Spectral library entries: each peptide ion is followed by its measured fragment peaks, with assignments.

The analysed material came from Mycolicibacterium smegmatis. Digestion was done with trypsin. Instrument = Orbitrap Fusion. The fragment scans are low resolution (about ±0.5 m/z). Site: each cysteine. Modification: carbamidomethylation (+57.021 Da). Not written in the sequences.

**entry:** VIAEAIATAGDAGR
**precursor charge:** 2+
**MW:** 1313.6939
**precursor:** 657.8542
             m/z (Th)    relative abundance                   ion
                129.1                    39
                130.2                    21
                136.0                    33
                143.2                    21
                157.1                    30               y1-H2O+
                171.1                    18
                173.1                    47
                175.1                    39                   y1+
                183.2                    19
                185.1                   100                   a2+
                199.2                    15
                200.2                    18
                201.2                    37
                213.1                    56                   b2+
                232.1                    19                   y2+
                242.2                    16
                244.1                    25
                270.2                    20
                272.1                    42
                273.1                    18
                289.1                    35
                301.0                    28
                303.2                    44                   y3+
                345.1                    15
                346.1                    15
                381.3                    16
                385.2                    27                   a4+
                395.2                    18
                413.0                    20
                430.2                    18
                439.3                    20
                456.3                    18                   a5+
                474.6                    18
                484.3                    20                   b5+
                502.2                    22
                503.6                    17
                517.4                    26
                527.4                    17
                546.3                    19                   y6+
                600.7                    30
                632.3                    16
                640.5                    20
                641.3                    19
                647.3                    33                   y7+
                689.5                    23
                715.4                    22
                718.4                    81                   y8+
                719.4                    19               y8+ 13C
                728.5                    22
                795.4                    22
                828.2                    17
                830.5                    19
                831.5                    42                   y9+
                880.4                    16
                902.5                    34                  y10+
                903.6                    29
               1025.6                    18
               1026.6                    20
               1031.5                    23                  y11+
               1032.6                    25
               1051.5                    18
               1102.6                    26                  y12+
               1103.7                    50
               1151.8                    16
Match probability: 99%

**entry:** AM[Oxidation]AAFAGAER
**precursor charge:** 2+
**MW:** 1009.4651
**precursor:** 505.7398
             m/z (Th)    relative abundance                   ion
                120.2                    24                imm. F
                121.1                     4
                127.1                     7
                129.1                    14
                136.1                    16
                138.1                    83
                143.1                     5
                147.1                     6
                155.1                    15
                158.0                     8               y1-NH3+
                159.1                     5
                171.1                     6
                175.1                    28                   y1+
                191.1                     4                   a2+
                192.1                     4
                193.0                     7
                198.1                     5
                201.2                     5               b2-H2O+
                202.1                    17               b2-NH3+
                206.9                     5
                217.2                     7
                219.2                   100                   b2+
                220.2                     7
                224.2                     4
                226.1                    10
                228.2                     4
                235.1                     6
                237.1                    74
                247.2                    21
                282.1                     5
                290.1                    31                   b3+
                300.1                     5
                301.1                     8
                330.1                     6
                333.1                    14
                334.2                     6
                360.2                     6
                377.2                     7
                401.0                     6
                418.3                     6
                419.3                     7
                432.3                    16                   y4+
                433.2                     6               y4+ 13C
                438.3                     6
                447.2                     9
                473.9                    11
                487.4                     4
                503.3                    30                   y5+
                576.4                    30
                633.2                     6
                634.5                     5
                650.4                    47                   y6+
                651.3                     8               y6+ 13C
                677.3                    17
                678.4                     5
                721.4                    34                   y7+
                722.4                    11               y7+ 13C
                728.4                    11
                746.4                    32
                764.4                    85
                765.4                    17
                792.4                    93                   y8+
                793.5                    27               y8+ 13C
                911.5                    15
Match probability: 99%

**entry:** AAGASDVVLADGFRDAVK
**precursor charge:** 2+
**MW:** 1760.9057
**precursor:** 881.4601
             m/z (Th)    relative abundance                   ion
                129.1                    29               y1-H2O+
                130.1                    29
                147.1                    61                   y1+
                159.0                    30
                169.0                    29
                171.2                    31
                173.1                    70
                175.1                    34
                185.1                    34
                195.1                    27
                200.1                    55                   b3+
                201.2                    46
                242.2                    26
                246.2                    28                   y2+
                256.1                    34
                269.2                    29
                313.2                    33
                361.2                    28
                373.1                    28
                414.8                    30
                440.3                    27
                456.3                    27
                471.5                    73
                472.3                    50
                473.2                    52                   b6+
                483.2                    29
                501.3                    65
                528.4                    29
                540.2                    29
                554.3                    31               b7-H2O+
                572.1                    38
                579.1                    26
                585.3                    39
                600.2                    48
                605.6                    26
                671.3                    38                   b8+
                674.7                    33
                678.6                    27
                716.6                    33
                717.4                    27               y6-H2O+
                735.4                    27                   y6+
                791.5                    29
                792.5                    71                   y7+
                794.2                    29
                810.6                    31                 y16++
                828.4                    47
                829.5                    41
                845.9                    36                 y17++
                872.4                    32          parent-H2O++
                897.8                    26
                907.5                    34                   y8+
                937.7                    33
                943.6                    28
                978.6                    93                   y9+
                979.4                    31               y9+ 13C
               1083.7                    45
               1091.6                    99                  y10+
               1092.7                    48              y10+ 13C
               1140.7                    48
               1141.7                   100
               1172.7                    27              y11-H2O+
               1190.7                    67                  y11+
               1191.7                    38              y11+ 13C
               1289.8                    26                  y12+
Match probability: 99%

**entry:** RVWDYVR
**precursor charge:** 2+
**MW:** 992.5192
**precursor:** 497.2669
             m/z (Th)    relative abundance                   ion
                129.1                    32                   a1+
                130.1                    27
                136.1                    35                imm. Y
                143.1                    36
                157.1                    20               y1-H2O+
                158.1                    17
                159.1                    22                imm. W
                160.1                     9
                169.2                    26
                171.1                    21
                173.1                    14
                175.1                    97                   y1+
                183.1                    14
                187.2                    20
                197.2                    12
                199.2                    11
                200.2                     9
                211.1                    24
                212.1                    10
                214.2                     9
                228.2                    13                   a2+
                239.1                    13               b2-NH3+
                246.2                    19
                253.1                     9
                257.1                    17               y2-NH3+
                294.2                     9
                303.2                    19
                319.2                    17
                328.1                     9
                329.2                    10
                345.1                     9
                401.5                    13
                414.2                    12                   a3+
                415.9                    14
                420.3                     9
                423.3                    10
                437.2                    66                   y3+
                438.2                    24               y3+ 13C
                468.1                    11
                485.3                    10
                488.7                    79          parent-H2O++
                489.4                    19
                493.0                     9
                540.2                    27               b4-NH3+
                552.3                    12                   y4+
                557.3                   100                   b4+
                577.3                    10
                592.4                    10
                621.5                    13
                623.0                     9
                631.2                    11
                632.1                    18
                636.3                    23
                703.3                    11               b5-NH3+
                720.4                    44                   b5+
                721.2                    14               b5+ 13C
                738.5                    31                   y5+
                791.3                    21
                819.4                    15                   b6+
                822.5                    21
                823.4                    10
                837.4                    23                   y6+
                847.6                    12
                934.6                    14
Match probability: 99%

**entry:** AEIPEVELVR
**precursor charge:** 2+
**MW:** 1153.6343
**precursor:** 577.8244
             m/z (Th)    relative abundance                   ion
                129.1                    20
                130.1                    14
                136.2                    22
                143.2                     7
                155.0                     7
                157.0                    11
                159.1                    17
                169.1                     9
                173.1                    42                   a2+
                175.1                    29                   y1+
                185.1                    15
                186.1                     8
                187.1                    14
                193.0                     9
                199.1                    20
                200.2                    10
                201.1                    57                   b2+
                227.1                    25
                233.2                    10
                235.1                    11
                244.2                    11
                248.2                     7
                258.1                    11
                274.0                    10
                300.2                    11
                326.1                     8
                330.2                     9
                331.2                     8
                344.3                    10
                355.9                    10
                358.3                     9
                387.3                     8                   y3+
                421.4                    52                  y7++
                437.8                    12
                448.7                    12
                455.3                    10
                491.3                    11
                513.3                     8
                514.5                    10
                516.5                     8
                531.3                     8
                556.6                    10
                568.3                    10
                609.6                     9
                615.4                    31                   y5+
                616.4                     9               y5+ 13C
                621.2                     9               b6-H2O+
                643.1                     8
                657.3                    13
                668.2                     8
                669.4                     9
                716.6                     7
                726.3                     8               y6-H2O+
                728.2                     9
                744.3                    18                   y6+
                773.2                    11
                800.3                     8
                822.4                    10
                834.3                    10
                841.5                   100                   y7+
                842.4                    26               y7+ 13C
                873.4                     7
                892.5                    10
                893.4                    10
Match probability: 99%

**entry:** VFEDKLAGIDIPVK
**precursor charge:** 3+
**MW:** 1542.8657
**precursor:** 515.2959
             m/z (Th)    relative abundance                   ion
                120.2                    48                imm. F
                121.2                    13
                129.1                    50               y1-H2O+
                130.1                    22
                136.0                    15
                142.9                    17
                147.1                    39                   y1+
                155.1                    18
                157.1                    17
                159.0                    23
                169.1                    30
                171.2                    13
                173.1                    26
                175.1                    33
                183.0                    15
                185.1                    35
                187.0                    22
                197.2                    17
                213.2                    17
                215.4                    15
                219.2                    39                   a2+
                226.1                    16
                232.3                    14
                233.2                    22
                244.0                    18
                246.1                    16                   y2+
                247.0                    14
                270.2                    14
                314.3                    15
                317.3                    14
                343.3                   100                   y3+
                344.2                    15
                357.1                    16
                365.2                    13
                373.0                    18
                398.7                    27
                409.4                    21
                442.1                    13
                443.8                    14
                456.3                    33                   y4+
                468.2                    16
                469.2                    19
                506.8                    19
                521.5                    15
                533.3                    20
                545.2                    29                 b10++
                557.3                    18
                564.2                    15
                571.3                    17                   y5+
                615.3                    14
                640.4                    14
                646.5                    20
                658.4                    14
                662.3                    16
                663.4                    18
                720.4                    17
                741.4                    29                   y7+
                768.3                    27
                812.4                    35                   y8+
                816.7                    13
                817.5                    20
                925.6                    28                   y9+
                926.5                    14               y9+ 13C
                931.7                    23
Match probability: 99%